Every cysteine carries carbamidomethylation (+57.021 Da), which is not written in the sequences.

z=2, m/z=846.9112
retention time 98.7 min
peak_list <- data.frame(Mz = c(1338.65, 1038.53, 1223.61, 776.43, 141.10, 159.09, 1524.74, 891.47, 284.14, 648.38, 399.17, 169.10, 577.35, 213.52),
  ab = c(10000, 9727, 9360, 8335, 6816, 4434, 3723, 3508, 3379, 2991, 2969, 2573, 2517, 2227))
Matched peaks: y(5) 577.35; y(6) +A 648.38; y(7) +Q 776.43; y(8) +D 891.47; y(9) +F 1038.53; y(11) +GQ 1223.61; y(12) +D 1338.65; y(13) +W 1524.74; b(2) +AP 169.10; a(2) 141.10; internal-PW 284.14; internal-PWD 399.17; imm. W 159.09
Candidates, best first:
1. APWDGQFDQAGVFVR [99%]
Modified residues: none; Observed mass: 1691.808 Da

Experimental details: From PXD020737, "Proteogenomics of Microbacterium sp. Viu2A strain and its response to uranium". The specimen is from Microbacterium sp. Conditions of this sample: strain: Viu2A. Enzyme: trypsin. Mass spectrometer: Q Exactive HF.